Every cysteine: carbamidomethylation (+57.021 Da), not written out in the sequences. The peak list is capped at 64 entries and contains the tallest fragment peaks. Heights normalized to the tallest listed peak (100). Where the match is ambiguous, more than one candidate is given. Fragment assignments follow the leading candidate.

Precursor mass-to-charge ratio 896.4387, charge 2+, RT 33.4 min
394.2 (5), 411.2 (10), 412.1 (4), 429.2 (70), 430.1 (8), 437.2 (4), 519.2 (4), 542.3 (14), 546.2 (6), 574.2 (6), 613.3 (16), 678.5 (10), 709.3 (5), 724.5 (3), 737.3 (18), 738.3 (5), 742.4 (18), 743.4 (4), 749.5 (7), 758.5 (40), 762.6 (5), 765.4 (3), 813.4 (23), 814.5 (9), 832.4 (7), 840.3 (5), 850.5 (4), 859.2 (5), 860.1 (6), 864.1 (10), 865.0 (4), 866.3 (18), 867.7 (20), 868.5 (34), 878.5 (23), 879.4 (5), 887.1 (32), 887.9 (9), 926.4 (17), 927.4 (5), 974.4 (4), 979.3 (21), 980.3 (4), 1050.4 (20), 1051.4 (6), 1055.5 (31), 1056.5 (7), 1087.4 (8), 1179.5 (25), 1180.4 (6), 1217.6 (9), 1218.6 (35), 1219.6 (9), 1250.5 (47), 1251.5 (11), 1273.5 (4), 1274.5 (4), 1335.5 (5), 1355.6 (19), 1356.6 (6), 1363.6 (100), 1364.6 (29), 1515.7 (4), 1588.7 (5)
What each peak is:
* 429.2 = y4
* 542.3 = y5 +L
* 613.3 = y6 +A
* 742.4 = y7 +E
* 813.4 = y8 +A
* 926.4 = y9 +L
* 1055.5 = y10 +E
* 1218.6 = y11 +Y
* 1355.6 = y12 +H
* 678.5 = y12++
* 1515.7 = y13 +C
* 758.5 = y13++
* 437.2 = b3 +YLC
* 574.2 = b4 +H
* 737.3 = b5 +Y
* 866.3 = b6 +E
* 979.3 = b7 +L
* 1050.4 = b8 +A
* 1179.5 = b9 +E
* 1250.5 = b10 +A
* 1363.6 = b11 +L
* 1588.7 = b13 +PQ
* 411.2 = y4-H2O
* 724.5 = y7-H2O
* 519.2 = y10-H2O++
* 546.2 = a4
* 709.3 = a5
* 1335.5 = a11
* 887.1 = precursor-H2O++
* 430.1 = y4 isotope
* 738.3 = b5 isotope
* 743.4 = y7 isotope
* 814.5 = y8 isotope
* 927.4 = y9 isotope
* 980.3 = b7 isotope
* 1051.4 = b8 isotope
* 1056.5 = y10 isotope
* 1180.4 = b9 isotope
* 1219.6 = y11 isotope
* 1251.5 = b10 isotope
* 1356.6 = y12 isotope
* 1364.6 = b11 isotope
Proposed peptide: YLCHYELAEALPQGK
Reliability: near certain
Modified residues: only the fixed ones
Precursor mass error: -1.8 ppm
Intensity explained: 80%
Bond coverage: 11 of 14
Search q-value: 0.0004
Observed mass: 1790.863 Da
Specificity: one end was not made by the enzyme
Order not fixed by the main ion series: Y1-L2, P12-Q13, G14-K15

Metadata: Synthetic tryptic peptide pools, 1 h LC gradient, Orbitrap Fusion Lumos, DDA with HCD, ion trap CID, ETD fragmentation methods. Sample details: run type: standard; material: synthetic tryptic peptide pool. Ion dissociation was performed by CID. Low-resolution MS/MS; allow 0.5 m/z on fragment masses. No biological sample was used; the peptides were synthesised.